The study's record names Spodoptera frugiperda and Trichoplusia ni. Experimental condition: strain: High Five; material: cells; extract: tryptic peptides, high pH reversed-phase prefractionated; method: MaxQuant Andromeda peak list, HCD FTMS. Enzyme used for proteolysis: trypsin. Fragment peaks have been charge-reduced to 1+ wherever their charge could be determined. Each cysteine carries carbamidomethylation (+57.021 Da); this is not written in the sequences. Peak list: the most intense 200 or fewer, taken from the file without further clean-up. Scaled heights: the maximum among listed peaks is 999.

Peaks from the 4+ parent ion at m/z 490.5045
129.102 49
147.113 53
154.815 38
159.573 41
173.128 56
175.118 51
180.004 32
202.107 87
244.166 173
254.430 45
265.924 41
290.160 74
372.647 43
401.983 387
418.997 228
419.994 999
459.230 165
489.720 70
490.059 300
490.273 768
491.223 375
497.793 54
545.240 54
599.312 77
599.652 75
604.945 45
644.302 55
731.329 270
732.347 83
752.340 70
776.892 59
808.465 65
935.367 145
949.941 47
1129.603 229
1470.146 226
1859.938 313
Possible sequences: {"VTDRGDSVASVDM(ox)RPLPK": 0.90}
Monoisotopic mass: 1957.9891 Da; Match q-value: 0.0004; Organism: Trichoplusia ni; Observed mass: 1957.989 Da
Marked peaks: 129.102 [y1-H2O] | 147.113 [y1] | 173.128 [a2] | 244.166 [y2] | 644.302 [b6] | 731.329 [b7] | 808.465 [y7-CH4SO] | 1129.603 [y10] | 1859.938 [y17]